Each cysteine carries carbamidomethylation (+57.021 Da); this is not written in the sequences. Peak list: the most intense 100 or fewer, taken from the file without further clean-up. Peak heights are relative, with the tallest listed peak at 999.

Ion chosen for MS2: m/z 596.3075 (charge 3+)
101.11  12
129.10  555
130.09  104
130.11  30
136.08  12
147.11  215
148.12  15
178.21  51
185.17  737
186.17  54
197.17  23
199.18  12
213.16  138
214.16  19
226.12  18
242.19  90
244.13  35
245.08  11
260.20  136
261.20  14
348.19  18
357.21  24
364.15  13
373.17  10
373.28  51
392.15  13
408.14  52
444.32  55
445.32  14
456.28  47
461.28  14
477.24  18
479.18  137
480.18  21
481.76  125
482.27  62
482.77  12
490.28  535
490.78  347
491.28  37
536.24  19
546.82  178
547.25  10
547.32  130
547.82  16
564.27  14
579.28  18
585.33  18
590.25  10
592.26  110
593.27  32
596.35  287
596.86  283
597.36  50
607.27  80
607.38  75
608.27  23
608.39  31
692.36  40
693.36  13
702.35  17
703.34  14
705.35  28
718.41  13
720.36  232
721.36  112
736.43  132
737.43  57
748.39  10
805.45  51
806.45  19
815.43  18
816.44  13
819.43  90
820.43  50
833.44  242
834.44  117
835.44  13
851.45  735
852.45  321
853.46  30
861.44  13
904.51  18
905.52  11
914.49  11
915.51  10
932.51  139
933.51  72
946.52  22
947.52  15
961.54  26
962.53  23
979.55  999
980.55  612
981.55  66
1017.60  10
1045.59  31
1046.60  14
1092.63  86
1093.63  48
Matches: no peptide assigned

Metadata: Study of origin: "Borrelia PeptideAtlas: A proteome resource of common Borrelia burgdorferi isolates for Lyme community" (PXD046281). The sample was obtained from Borreliella burgdorferi. The sample: run type: fraction series; strain: B31-5A4; extract: total proteome, high pH reversed-phase fractionation; fraction: fraction 2.